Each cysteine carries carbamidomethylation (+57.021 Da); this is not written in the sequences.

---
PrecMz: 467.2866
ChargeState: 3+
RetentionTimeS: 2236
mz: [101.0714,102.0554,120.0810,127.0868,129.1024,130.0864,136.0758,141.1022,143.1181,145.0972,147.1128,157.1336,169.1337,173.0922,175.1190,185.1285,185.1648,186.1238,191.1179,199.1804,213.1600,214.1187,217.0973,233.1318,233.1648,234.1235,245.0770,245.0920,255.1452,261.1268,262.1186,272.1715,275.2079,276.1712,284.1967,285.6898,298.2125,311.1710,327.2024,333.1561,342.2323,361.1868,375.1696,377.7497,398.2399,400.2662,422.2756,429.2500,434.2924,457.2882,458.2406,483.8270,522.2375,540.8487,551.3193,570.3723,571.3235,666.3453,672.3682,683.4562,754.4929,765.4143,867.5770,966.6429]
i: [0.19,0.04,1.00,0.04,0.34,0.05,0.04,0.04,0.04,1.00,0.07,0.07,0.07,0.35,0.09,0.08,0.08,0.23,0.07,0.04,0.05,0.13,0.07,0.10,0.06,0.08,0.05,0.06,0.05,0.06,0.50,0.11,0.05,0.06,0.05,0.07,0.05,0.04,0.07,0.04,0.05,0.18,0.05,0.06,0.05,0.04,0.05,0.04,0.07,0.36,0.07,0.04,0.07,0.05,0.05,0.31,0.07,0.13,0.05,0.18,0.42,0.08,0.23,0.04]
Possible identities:
1. TAFNVIAIIGKPR (0.99)
Theoretical neutral mass: 1398.8347 Da | Explained intensity: 73% | From protein: NAD kinase (nadK, B6EKA4) | Protein positions: 6-18 | Protein's organism: Aliivibrio salmonicida | Neutral mass: 1398.838 Da
Marked peaks:
ion	m/z
a2	145.10
F immonium	120.08
internal-FN	262.12
y7	754.49
y4	457.29
b2	173.09
y5	570.37
internal-GK	186.12
y8	867.58
y6	683.46
internal-FNV	361.19
internal-NV	214.12
y2	272.17
y1	175.12
internal-IA	185.13
internal-VI-28	185.16
internal-FN-28	234.12
internal-IA-28	157.13
y8^2+	434.29
y5^2+	285.69
internal-NVI	327.20
y7^2+	377.75
internal-IAI	298.21
internal-NVIA	398.24
internal-VIA	284.20
y10^2+	540.85
internal-VI	213.16
y6^2+	342.23
y2-17	255.15
internal-AFN	333.16
y9^2+	483.83
y9	966.64
y3	400.27
Apparently also in the isolation window: M[Oxidation]INFLVDEFKK, charge 3, m/z 467.25; its peaks: y1 147.11, b2 261.13, y2 275.21, b3 375.17, y3 422.28, b4 522.24, y4 551.32, y5 666.35, y6 765.41

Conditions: The sample comes from Aliivibrio salmonicida LFI1238. Sample details: strain: LFI1238; medium: minimal medium with 1% beta-chitin as sole carbon source; time: mid-exponential phase. The sample was digested using trypsin. Recorded with HCD fragmentation (instrument: Q Exactive).